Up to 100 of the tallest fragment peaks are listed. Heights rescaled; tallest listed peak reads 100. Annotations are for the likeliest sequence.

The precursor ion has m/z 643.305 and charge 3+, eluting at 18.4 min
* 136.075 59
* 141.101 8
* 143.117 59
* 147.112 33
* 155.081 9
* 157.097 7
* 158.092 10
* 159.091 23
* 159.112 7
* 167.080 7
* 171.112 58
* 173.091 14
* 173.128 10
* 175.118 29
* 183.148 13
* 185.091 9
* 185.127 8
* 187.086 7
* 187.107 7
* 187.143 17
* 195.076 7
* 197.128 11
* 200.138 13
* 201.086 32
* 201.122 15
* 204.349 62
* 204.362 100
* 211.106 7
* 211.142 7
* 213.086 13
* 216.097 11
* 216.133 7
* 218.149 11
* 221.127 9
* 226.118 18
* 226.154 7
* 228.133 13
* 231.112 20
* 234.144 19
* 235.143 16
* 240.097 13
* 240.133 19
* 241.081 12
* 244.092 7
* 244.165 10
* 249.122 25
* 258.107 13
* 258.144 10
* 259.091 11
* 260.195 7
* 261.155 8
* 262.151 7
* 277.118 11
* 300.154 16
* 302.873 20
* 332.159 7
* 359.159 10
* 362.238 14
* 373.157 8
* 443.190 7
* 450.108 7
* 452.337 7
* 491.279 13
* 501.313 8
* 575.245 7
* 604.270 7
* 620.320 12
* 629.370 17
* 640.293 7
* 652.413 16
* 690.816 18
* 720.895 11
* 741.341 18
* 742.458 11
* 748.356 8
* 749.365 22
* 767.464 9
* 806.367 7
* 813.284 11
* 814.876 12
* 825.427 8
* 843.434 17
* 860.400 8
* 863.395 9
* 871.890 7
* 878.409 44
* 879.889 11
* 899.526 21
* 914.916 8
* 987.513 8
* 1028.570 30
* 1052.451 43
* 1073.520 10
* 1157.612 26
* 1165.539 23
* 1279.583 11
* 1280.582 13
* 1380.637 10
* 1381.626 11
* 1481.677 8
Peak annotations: none made
Peptide call: no peptide assigned
Precursor neutral mass: 1926.893 Da

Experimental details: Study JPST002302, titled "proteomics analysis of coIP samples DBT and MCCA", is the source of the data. Derived from Mus musculus. Experimental condition: genotype: wild type; treatment: anti-MCCA antibody pull-down. The digest was prepared with trypsin. The fragmentation method was HCD, and the measurements were made on Q Exactive.